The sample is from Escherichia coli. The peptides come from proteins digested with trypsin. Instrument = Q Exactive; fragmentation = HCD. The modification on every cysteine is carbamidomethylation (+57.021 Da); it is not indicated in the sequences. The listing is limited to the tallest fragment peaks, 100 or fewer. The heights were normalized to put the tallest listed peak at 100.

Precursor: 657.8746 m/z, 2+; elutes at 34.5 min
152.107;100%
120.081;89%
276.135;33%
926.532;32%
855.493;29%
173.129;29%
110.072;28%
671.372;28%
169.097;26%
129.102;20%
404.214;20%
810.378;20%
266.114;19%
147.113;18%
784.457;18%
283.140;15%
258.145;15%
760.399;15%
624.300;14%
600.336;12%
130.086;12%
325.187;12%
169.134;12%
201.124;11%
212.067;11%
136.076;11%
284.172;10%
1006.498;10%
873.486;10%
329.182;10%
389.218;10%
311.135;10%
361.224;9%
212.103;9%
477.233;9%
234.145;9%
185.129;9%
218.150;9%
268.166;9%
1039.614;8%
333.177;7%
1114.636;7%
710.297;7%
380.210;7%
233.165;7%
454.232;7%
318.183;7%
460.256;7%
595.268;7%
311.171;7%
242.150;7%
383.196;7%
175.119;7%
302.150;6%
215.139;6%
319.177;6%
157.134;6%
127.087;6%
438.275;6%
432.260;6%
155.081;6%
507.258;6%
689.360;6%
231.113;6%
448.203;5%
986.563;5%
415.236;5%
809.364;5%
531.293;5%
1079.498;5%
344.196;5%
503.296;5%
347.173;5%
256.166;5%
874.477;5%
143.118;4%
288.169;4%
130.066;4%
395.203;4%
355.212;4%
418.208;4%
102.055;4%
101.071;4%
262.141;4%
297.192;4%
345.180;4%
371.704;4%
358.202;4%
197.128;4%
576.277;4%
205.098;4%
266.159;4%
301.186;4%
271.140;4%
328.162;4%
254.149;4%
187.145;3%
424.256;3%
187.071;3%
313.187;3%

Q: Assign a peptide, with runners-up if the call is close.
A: AGFLAAIAK(+68.03)GEAK
Reliability: 99%

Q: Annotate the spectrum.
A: 101.071: a2+ | 102.055: immonium E | 120.081: immonium F | 129.102: y1-H2O+ | 130.086: y1-NH3+ | 147.113: y1+ | 201.124: y2-NH3+ | 218.150: y2+ | 256.166: LAA internal | 276.135: b3+ | 318.183: GFL internal | 325.187: AK(+68.03)G internal | 329.182: y3-H2O+ | 361.224: a4+ | 383.196: K(+68.03)GE internal | 389.218: b4+ | 404.214: y4+ | 432.260: a5+ | 454.232: AK(+68.03)GE internal | 460.256: b5+ | 503.296: a6+ | 531.293: b6+ | 600.336: y5+ | 671.372: y6+ | 784.457: y7+ | 855.493: y8+ | 926.532: y9+ | 1039.614: y10+

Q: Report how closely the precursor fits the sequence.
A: Calc. m/z 657.8744, error +0.2 ppm.

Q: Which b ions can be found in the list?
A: b3, b4, b5 and b6.

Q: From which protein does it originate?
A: Aconitate hydratase B (acnB, P36683), residues 65 to 77.

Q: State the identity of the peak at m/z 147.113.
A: Ion: y1+. m/z: 147.113. Corresponds to the last residue (K), charge 1+.